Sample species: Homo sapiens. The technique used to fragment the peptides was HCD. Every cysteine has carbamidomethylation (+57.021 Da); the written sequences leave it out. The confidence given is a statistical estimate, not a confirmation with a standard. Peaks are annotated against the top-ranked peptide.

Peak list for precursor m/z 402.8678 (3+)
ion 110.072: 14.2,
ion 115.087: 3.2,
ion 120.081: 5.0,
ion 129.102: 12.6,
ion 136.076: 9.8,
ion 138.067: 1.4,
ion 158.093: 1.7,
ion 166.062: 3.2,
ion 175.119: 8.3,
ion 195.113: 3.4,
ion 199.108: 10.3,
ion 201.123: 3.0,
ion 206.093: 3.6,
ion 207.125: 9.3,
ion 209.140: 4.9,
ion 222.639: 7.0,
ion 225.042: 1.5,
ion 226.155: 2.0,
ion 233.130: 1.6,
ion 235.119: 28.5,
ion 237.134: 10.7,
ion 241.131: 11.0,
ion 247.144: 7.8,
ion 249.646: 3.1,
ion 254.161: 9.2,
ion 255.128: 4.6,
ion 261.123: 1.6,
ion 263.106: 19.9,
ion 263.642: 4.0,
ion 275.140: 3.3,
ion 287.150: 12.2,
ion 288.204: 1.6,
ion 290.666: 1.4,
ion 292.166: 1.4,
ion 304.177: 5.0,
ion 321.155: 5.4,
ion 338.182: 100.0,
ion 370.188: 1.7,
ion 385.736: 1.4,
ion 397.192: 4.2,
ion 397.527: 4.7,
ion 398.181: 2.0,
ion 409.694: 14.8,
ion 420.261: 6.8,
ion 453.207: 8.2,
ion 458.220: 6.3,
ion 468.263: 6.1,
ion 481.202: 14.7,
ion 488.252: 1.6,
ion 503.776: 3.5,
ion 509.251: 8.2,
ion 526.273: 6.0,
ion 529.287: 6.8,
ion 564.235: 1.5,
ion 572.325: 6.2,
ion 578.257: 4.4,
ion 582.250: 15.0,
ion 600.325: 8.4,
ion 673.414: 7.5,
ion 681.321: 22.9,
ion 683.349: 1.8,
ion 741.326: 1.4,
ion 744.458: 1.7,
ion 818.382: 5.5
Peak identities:
imm. H 110.072
imm. Y 136.076
y1-NH3 158.093
y1 175.119
b3++ 195.113
int. PH-CO 207.125
int. HV-CO 209.140
int. YP-CO 233.130
int. PH 235.119
int. HV 237.134
b4-NH3++ 255.128
int. YP 261.123
b4++ 263.642
b2-NH3 275.140
b2 292.166
y2-NH3 321.155
y2 338.182
prec-NH3+++ 397.192
prec-NH3+++ M+1 397.527
int. YPH 398.181
y6++ 409.694
y3 453.207
y7++ 458.220
int. HVED 481.202
b4-NH3 509.251
b4 526.273
int. PHVED 578.257
y4 582.250
y5 681.321
int. PHVEDY 741.326
y6 818.382
Peptide call: KYPHVEDYR (near certain, 99%)
Modified residues: none
Elemental formula: C55H79N15O16
Calculated mass: 1205.5829 Da
Matched intensity: 65%
From protein: Proteasome activator complex subunit 3 (PSME3, P61289)
Taxon: Homo sapiens
Order taken from the database: K1-Y2